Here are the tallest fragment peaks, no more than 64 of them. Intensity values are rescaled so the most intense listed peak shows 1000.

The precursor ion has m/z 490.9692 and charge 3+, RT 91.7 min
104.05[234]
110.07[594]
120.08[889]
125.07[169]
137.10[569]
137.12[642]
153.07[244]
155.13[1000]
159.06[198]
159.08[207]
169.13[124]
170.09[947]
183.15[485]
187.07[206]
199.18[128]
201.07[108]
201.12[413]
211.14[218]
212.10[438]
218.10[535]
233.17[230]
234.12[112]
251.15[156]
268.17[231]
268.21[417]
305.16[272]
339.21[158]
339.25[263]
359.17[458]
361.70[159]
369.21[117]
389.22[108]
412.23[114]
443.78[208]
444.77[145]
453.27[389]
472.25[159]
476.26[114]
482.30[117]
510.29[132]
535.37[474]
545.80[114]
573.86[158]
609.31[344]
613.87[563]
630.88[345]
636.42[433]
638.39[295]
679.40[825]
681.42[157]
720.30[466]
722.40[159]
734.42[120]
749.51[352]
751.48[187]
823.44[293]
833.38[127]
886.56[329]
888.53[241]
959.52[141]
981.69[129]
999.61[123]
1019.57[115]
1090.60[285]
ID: IPNFLHLTPVAIK(+8)
Estimated probability: 0.99
Mods: a heavy SILAC label on K13
Calculated monoisotopic mass: 1469.8850 Da
Error: +0.5 ppm
Matched intensity: 49%
Bond coverage: 11 of 12
From protein: Small ribosomal subunit protein mS35 (MRPS35, P82673)
Location: 108-120
Protein's organism: Homo sapiens
Precursor neutral mass: 1469.886 Da
Order not shown by the fragments: P9-V10
Labelled peaks: y1 (155.13); y2 (268.21); y3 (339.25); y5 (535.37); y6 (636.42); y7 (749.51); y8 (886.56); y8 2+ (443.78); y10 2+ (573.86); y11 2+ (630.88); y12 2+ (679.40); y12 3+ (453.27); b2 (211.14); b4 (472.25); b6 (722.40); b6 2+ (361.70); y1-H2O (137.12); a2 (183.15); int PVA (268.17); int PNF (359.17); int TPVA (369.21); imm(H) (110.07); imm(F) (120.08)

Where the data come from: Organism of origin: Homo sapiens. Sample details: strain: SNU-1; material: cells; health: stomach cancer; fraction: fraction 7. Cleaved with trypsin. The fragmentation method was HCD, and the measurements were made on Q Exactive.